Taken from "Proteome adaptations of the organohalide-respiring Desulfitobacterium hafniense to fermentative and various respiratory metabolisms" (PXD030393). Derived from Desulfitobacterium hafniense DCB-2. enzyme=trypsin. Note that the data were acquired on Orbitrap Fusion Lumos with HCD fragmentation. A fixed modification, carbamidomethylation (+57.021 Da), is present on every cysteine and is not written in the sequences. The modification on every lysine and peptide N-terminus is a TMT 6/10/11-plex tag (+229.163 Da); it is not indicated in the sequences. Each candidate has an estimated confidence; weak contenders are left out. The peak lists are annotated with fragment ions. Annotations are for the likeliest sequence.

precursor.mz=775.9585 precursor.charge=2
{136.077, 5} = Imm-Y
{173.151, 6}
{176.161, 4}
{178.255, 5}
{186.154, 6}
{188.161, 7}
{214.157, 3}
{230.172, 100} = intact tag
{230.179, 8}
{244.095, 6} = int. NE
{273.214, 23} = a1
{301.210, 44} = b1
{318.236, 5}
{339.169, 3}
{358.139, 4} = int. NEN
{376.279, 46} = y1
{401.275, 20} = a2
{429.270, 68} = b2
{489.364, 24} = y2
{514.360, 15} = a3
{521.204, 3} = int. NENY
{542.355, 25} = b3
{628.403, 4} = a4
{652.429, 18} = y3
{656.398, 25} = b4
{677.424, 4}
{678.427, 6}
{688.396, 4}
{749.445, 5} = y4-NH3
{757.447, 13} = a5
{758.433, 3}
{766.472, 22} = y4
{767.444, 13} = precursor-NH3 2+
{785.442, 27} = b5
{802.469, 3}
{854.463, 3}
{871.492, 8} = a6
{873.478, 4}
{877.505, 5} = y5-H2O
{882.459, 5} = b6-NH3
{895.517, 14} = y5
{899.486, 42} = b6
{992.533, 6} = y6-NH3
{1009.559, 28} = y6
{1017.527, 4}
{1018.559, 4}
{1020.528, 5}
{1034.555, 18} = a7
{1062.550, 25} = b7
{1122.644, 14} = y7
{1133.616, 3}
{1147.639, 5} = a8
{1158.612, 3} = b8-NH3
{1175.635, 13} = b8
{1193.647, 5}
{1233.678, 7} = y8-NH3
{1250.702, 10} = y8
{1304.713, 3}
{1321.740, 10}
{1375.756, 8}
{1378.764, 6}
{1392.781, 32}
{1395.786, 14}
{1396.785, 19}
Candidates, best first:
1. AQINENYLK 99%
Modified residues: only the fixed ones
Formula: C64[13C]8H117N15[15N]2O20
Order not fixed by the main ion series: none